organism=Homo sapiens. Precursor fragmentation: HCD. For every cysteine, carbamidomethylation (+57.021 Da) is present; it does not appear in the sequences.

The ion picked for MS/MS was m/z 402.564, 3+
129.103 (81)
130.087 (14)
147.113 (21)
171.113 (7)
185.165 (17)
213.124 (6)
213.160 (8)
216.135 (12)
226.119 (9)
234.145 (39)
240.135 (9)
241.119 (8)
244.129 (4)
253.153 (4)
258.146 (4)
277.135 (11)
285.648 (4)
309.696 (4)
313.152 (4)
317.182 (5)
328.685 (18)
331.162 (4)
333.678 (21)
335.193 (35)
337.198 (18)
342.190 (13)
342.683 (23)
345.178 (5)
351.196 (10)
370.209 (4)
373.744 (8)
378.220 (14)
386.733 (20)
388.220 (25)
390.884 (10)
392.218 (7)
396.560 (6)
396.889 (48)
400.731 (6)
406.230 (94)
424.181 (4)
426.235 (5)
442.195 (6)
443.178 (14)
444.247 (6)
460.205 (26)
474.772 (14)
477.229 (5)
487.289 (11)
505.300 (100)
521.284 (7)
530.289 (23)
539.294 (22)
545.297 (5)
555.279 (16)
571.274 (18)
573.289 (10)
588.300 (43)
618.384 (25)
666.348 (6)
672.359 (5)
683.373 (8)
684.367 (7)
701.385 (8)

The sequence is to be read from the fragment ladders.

Precursor (3+) at m/z 402.564: neutral mass 1204.670 Da.

y ions in order from the C-terminus, measured from water plus a proton (19.018):
y1 147.113: +128.095 = K
y2 234.145: +87.032 = S
y3 335.193: +101.048 = T
y4 406.230: +71.037 = A
y5 505.300: +99.070 = V
y6 618.384: +113.084 = L/I
End of the y ladder to MH+: 587.29 = an unread stretch

b-ion ladder, read starting at the N-terminus, from a single proton (1.007):
b2 258.146: +257.139 = a gap that may be E + K, or R + T (this step gives no order)
b3 345.178: +87.032 = S
b4 460.205: +115.027 = D
b5 588.300: +128.095 = K
b6 701.385: +113.085 = L/I

Combined: <gap 257.139>SDKLVATSK. These steps give only the mass of each gap. I and L are not distinguished.

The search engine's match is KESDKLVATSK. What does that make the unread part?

KE weighs 257.138, for the gap of 257.139.
The peptide's calculated mass is 1204.666 Da.

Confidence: 99%
Fragment assignments:
147.113,y1
234.145,y2
335.193,y3
406.230,y4
505.300,y5
253.153,y5²⁺
618.384,y6
309.696,y6²⁺
373.744,y7²⁺
474.772,y9²⁺
539.294,y10²⁺
258.146,b2
345.178,b3
460.205,b4
588.300,b5
701.385,b6
351.196,b6²⁺
400.731,b7²⁺
530.289,b10²⁺
129.103,y1-H2O
130.087,y1-NH3
216.135,y2-H2O
388.220,y4-H2O
487.289,y5-H2O
240.135,b2-H2O
241.119,b2-NH3
442.195,b4-H2O
443.178,b4-NH3
571.274,b5-NH3
285.648,b5-H2O²⁺
683.373,b6-H2O
342.190,b6-H2O²⁺
342.683,b6-NH3²⁺
392.218,b7-NH3²⁺
521.284,b10-H2O²⁺
317.182,a3
396.560,p-H2O³⁺
396.889,p-NH3³⁺
171.113,VA internal
185.165,LV-CO internal
213.160,LV internal
244.129,DK internal
313.152,SDK-H2O internal
331.162,SDK internal
444.247,SDKL internal